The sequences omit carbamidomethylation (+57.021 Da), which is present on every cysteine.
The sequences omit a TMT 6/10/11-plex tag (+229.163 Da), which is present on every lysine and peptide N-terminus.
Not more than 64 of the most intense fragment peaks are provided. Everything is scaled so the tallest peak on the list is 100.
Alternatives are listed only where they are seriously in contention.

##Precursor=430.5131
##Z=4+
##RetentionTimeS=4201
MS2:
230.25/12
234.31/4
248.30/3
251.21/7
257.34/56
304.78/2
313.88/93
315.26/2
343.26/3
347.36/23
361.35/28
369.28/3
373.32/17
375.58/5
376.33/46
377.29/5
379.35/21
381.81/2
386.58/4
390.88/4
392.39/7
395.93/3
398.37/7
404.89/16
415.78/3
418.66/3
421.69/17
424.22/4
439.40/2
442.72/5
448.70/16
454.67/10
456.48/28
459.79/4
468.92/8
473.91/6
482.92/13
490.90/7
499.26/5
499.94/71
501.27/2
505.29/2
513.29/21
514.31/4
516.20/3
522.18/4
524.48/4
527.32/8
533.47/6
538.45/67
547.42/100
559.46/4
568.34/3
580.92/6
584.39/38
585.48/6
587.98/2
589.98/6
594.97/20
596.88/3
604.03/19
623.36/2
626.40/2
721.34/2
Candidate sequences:
* LLAGHSGVEIHK (99%)
Molecular formula: C72[13C]8H133N19[15N]2O20; Calculated mass: 1718.0245 Da; Organism: Paratrimastix pyriformis; Neutral mass: 1718.023 Da; Residues whose order the peaks leave open: L2-A3, G7-V8
Ions assigned: y2^2 (257.34), y3^2 (313.88), a1 (315.26), b1 (343.26), b5^2 (361.35), y1 (376.33), y1 M+1 (377.29), y8^3 (379.35), b6^2 (404.89), b11^3 (448.70), y6^2 or b2 (456.48), b8^2 (482.92), y7^2 (499.94), y2 (513.29), y2 M+1 (514.31), b3 (527.32), b9-18^2 (538.45), b9^2 (547.42), b4 (584.39), b4 M+1 (585.48), b10-18^2 (594.97), b10^2 (604.03), y3 (626.40)

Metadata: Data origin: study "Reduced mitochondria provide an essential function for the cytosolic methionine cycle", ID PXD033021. organism=Paratrimastix pyriformis. Experimental condition: material: cells; tmt channels: differential centrifugation subcellular fractions (LOPIT). The protease here was trypsin. Fragment spectra were generated by CID and measured on Orbitrap Fusion. Fragment masses are of low resolution, good to about 0.5 m/z.